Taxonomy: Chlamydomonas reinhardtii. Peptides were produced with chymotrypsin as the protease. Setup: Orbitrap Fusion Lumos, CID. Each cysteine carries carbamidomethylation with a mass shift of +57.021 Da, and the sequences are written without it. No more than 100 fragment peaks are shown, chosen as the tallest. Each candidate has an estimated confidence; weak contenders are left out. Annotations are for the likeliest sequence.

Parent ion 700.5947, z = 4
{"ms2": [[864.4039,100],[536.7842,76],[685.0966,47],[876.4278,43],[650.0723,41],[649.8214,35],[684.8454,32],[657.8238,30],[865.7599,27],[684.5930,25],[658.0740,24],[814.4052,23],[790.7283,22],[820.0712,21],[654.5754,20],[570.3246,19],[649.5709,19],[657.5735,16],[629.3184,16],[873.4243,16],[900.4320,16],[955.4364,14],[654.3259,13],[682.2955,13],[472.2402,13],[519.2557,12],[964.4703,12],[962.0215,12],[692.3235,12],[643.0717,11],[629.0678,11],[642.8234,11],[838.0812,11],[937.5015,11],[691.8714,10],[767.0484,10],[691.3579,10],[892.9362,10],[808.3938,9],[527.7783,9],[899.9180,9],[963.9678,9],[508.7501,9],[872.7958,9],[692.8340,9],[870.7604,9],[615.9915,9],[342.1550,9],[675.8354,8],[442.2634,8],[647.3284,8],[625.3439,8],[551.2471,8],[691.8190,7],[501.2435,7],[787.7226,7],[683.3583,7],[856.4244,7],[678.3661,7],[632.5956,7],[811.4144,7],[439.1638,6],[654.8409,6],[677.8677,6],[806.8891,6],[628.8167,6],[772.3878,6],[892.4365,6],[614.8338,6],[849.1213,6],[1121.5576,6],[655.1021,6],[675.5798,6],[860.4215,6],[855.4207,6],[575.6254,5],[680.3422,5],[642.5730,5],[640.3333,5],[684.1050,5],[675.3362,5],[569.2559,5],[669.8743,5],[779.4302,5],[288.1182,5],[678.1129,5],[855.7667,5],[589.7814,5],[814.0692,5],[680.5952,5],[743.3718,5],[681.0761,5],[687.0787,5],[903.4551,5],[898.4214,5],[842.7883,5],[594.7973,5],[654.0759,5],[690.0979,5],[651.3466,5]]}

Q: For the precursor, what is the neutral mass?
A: Take the m/z, subtract 1.00728, multiply what remains by 4, and you get 2798.350 Da.

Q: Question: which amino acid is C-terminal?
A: W (tryptophan).

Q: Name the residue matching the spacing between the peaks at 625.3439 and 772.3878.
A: Between the peaks lies a gap of 147.0439, matching methionine (M) with oxidation, for which the residue mass is 147.0354.

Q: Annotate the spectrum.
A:
342.16 → y2 +HW
625.34 → y5 +IAV
772.39 → y6 +M(ox)
873.42 → y7 +T
536.78 → y9++ +AK
808.39 → y14++
892.44 → y16++ +PA
647.33 → y17+++ +R
743.37 → y19+++ +CK
767.05 → y20+++ +A
790.73 → y21+++ +A
814.41 → y22+++ +A
838.08 → y23+++ +A
628.82 → y23++++
876.43 → y24+++ +D
657.57 → y24++++
675.34 → y25++++ +A
288.12 → b3 +TAD
508.75 → b10++
692.83 → b14++
806.89 → b16++ +VE
864.40 → b17++ +D
899.92 → b18++ +A
963.97 → b19++ +K
820.07 → b24+++
865.76 → b25+++ +H
855.42 → y7-H2O
527.78 → y9-H2O++
684.59 → p-CH4SO++++
629.07 → y23++++ isotope
629.32 → y23++++ 2nd isotope
657.82 → y24++++ isotope
658.07 → y24++++ 2nd isotope
684.85 → p-CH4SO++++ isotope
685.10 → p-CH4SO++++ 2nd isotope
892.94 → y16++ isotope
964.47 → b19++ isotope

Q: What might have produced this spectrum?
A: {"TADAAAACKRPAAEVEDAKTM(ox)IAVHW": "99%"}